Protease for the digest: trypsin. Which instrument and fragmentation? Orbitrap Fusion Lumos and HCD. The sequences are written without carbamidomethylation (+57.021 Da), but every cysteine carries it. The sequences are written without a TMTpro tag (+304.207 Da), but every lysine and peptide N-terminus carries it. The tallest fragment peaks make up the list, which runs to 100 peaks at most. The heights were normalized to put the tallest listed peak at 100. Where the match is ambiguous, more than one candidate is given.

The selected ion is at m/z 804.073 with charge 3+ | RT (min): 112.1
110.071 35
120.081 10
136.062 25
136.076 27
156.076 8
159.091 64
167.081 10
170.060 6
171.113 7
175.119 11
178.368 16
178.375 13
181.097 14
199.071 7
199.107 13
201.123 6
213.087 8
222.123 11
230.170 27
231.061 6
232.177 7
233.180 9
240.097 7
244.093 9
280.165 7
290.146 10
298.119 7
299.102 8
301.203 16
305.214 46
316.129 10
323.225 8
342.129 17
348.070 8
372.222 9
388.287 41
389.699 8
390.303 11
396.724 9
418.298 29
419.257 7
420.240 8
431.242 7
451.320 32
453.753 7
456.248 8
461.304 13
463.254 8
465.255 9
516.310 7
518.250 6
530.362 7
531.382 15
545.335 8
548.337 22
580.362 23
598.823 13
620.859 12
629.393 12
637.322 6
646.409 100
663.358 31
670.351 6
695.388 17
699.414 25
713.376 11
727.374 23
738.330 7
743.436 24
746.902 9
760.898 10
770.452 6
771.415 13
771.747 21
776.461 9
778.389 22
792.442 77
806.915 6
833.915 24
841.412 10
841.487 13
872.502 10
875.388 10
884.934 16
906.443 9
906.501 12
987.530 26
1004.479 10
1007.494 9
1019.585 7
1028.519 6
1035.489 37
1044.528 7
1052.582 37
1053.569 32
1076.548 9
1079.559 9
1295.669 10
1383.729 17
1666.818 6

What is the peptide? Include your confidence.
LLDPEDIS[+79.9663]VDHPDEK
Confidence in the match: very strong, 99%

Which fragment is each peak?
ion	m/z
immonium H	110.07
whole tag	305.21
DPE internal	342.13
a1	390.30
y4 2+	396.72
b1	418.30
y1	451.32
y5-H2O 2+	456.25
y5 2+	465.26
b2	531.38
y2	580.36
b3	646.41
y9-H3PO4 2+	663.36
y3	695.39
b11-H3PO4 2+	760.90
p-H3PO4 3+	771.42
p-H3PO4 3+ M+1	771.75
y4	792.44
y12-H3PO4 2+	833.92
b5	872.50
b6	987.53
y6	1044.53
b10-H3PO4	1383.73
y12-H3PO4	1666.82

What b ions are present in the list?
b1, b2, b3, b5 and b6.

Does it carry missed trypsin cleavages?
No.

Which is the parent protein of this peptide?
Spectrin beta chain, non-erythrocytic 1 (Sptbn1, Q62261), residues 250 to 264.